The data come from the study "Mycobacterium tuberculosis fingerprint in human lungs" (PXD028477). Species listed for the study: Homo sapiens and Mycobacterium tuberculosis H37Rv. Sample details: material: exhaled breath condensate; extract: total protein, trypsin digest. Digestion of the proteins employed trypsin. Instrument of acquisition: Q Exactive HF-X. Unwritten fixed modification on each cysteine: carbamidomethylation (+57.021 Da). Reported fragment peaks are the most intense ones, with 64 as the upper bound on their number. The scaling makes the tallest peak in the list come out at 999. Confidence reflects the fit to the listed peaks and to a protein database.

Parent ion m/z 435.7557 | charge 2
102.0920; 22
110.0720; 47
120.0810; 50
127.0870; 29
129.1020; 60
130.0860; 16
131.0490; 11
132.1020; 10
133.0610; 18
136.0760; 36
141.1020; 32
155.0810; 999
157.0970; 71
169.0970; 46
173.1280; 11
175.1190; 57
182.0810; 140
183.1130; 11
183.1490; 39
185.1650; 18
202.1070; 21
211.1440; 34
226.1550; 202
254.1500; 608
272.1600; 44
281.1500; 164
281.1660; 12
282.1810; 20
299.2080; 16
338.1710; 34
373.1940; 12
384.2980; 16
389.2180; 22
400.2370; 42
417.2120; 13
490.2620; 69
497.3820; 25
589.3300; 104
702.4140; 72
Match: APLVTVDR [90%]
Modifications: none | Molecular formula: C38H67N11O12 | Theoretical neutral mass: 869.4971 Da | Precursor mass error: -0.3 ppm | Intensity explained: 14% | Bonds covered: 6 of 7 | Protein's organism: Mycobacterium tuberculosis | Order not fixed by the main ion series: V6-D7
Annotation:
- y5, 589.33
- y6, 702.41
- y4, 490.26
- y1, 175.12
- b2, 169.10
- y7(2+), 400.24
- a2, 141.10
- y3, 389.22
- b3, 282.18